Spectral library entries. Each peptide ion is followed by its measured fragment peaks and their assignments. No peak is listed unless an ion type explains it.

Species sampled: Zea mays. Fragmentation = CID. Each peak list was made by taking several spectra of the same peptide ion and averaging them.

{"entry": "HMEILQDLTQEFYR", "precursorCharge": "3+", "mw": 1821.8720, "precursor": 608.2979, "ms2": [[398.143,196,"b3"],[483.228,110,"a4"],[485.241,217,"y3"],[511.225,751,"b4"],[596.314,127,"a5"],[602.619,119,"precursor-NH3³⁺"],[614.284,432,"y4"],[624.309,622,"b5"],[725.316,219,"y5-NH3"],[742.342,791,"y5"],[752.363,169,"b6"],[825.374,86,"y6-H2O"],[826.364,86,"y6-NH3"],[843.388,999,"y6"],[867.391,758,"b7"],[956.467,163,"y7"],[980.472,145,"b8"],[1063.508,58,"b9-H2O"],[1071.497,221,"y8"]]}
Match confidence: high, 99%